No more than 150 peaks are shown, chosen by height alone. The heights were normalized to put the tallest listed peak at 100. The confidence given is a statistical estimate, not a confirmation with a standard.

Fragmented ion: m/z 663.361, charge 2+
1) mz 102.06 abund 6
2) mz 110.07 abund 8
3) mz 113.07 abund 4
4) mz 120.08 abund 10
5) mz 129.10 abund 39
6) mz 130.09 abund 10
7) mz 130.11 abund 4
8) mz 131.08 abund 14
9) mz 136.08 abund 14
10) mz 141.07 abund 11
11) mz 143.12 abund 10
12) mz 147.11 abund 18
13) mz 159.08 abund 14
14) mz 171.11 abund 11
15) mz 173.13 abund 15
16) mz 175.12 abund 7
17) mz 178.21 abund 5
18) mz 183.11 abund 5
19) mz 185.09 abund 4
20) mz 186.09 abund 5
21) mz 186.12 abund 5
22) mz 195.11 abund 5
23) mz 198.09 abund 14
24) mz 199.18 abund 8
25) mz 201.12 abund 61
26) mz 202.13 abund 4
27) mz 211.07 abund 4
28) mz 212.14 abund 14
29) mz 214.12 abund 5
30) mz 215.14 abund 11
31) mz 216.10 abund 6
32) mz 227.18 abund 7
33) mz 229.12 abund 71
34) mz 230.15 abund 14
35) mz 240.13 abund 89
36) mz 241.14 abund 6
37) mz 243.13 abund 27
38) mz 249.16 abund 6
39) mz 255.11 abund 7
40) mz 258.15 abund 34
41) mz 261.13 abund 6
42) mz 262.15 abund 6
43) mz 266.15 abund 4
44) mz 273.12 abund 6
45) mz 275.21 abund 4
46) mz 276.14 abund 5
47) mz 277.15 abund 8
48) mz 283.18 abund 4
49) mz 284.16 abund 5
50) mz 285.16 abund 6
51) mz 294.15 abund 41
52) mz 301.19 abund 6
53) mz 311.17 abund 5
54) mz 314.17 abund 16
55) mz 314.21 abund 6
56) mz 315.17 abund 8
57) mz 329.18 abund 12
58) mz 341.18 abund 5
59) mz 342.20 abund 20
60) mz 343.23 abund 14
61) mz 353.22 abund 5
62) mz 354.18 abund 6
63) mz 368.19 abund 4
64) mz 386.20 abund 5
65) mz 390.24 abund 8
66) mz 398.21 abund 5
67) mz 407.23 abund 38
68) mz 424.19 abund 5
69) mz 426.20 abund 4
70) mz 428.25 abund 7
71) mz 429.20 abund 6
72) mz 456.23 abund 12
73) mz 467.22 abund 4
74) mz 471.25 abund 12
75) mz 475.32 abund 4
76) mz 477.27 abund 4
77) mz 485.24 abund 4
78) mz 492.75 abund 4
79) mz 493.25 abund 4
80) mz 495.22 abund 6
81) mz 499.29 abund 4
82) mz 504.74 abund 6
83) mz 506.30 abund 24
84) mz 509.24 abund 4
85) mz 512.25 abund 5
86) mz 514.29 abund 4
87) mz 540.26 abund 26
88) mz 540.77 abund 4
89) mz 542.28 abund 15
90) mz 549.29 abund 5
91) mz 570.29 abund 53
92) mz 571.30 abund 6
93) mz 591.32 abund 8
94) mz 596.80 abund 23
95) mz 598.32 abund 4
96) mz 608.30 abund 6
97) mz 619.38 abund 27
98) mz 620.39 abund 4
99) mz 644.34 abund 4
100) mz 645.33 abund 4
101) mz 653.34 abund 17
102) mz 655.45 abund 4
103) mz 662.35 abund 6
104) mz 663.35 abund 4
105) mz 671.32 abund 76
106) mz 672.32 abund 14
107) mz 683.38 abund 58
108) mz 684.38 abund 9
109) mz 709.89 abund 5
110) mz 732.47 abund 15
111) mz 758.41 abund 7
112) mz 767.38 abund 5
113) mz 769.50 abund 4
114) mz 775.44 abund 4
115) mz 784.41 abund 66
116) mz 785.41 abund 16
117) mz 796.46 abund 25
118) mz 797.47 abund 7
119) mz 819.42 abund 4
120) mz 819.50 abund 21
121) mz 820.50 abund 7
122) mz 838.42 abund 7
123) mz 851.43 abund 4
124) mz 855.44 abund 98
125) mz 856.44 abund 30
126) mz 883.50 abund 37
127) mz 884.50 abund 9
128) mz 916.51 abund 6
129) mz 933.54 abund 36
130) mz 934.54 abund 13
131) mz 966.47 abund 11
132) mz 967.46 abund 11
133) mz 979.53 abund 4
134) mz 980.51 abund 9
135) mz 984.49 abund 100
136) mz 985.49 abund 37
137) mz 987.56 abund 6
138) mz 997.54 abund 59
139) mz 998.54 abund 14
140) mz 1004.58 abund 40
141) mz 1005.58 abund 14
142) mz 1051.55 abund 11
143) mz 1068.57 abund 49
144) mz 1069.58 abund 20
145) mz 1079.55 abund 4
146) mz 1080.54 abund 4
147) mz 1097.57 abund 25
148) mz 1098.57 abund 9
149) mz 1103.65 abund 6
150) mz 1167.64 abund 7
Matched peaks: y1 +K 147.11, y2 +M[+15.9949] 294.15, y3 +L 407.23, y4 +Y 570.29, y5 +L 683.38, y6 +I 796.46, y7 +S 883.50, y8 +N 997.54, y9 +A 1068.57, y10 +V 1167.64, b2 +GT 159.08, b3 +V 258.15, b4 +A 329.18, y1-H2O 129.10, y1-NH3 130.09, y2-H2O 276.14, y3-CH4SO 343.23, y4-CH4SO 506.30, y5-CH4SO 619.38, y6-CH4SO 732.47, y7-CH4SO 819.50, y8-CH4SO 933.54, y8-H2O 979.53, y8-NH3 980.51, y9-CH4SO 1004.58, y9-NH3 1051.55, y10-CH4SO 1103.65, b2-H2O 141.07, b3-H2O 240.13, b4-H2O 311.17, b5-NH3 426.20, b6-H2O 512.25, a2 131.08, a3 230.15, a4 301.19, p^2 663.35, internal ANS-H2O 255.11, internal ANS 273.12, internal VAN 285.16, internal SIL 314.21, internal NSI 315.17, internal TVAN 386.20, internal ILY 390.24, internal YLM[+15.9949] 424.19, internal NSIL 428.25, internal SILY 477.27, immonium Y 136.08, y1-H2O 13C 130.11, b3-H2O 13C 241.14, y4 13C 571.30, y5-CH4SO 13C 620.39, y5 13C 684.38, y6 13C 797.47, y7-CH4SO 13C 820.50, y7 13C 884.50, y8-CH4SO 13C 934.54, y8 13C 998.54, y9-CH4SO 13C 1005.58, y9 13C 1069.58
Call: GTVANSILYLM[+15.9949]K [0.99]
Modified residues: oxidation on M11
Theoretical neutral mass: 1324.7061 Da
Backbone bonds with an ion: 10 of 11
Observed mass: 1324.707 Da

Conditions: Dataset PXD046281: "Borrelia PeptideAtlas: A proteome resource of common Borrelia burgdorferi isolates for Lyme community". The origin of the sample is Borreliella burgdorferi. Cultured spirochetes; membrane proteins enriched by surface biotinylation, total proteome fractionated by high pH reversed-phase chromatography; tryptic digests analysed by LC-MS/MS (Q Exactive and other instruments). Recorded for this sample: run type: fraction series; strain: B31-5A4; extract: total proteome, high pH reversed-phase fractionation; fraction: fraction 4.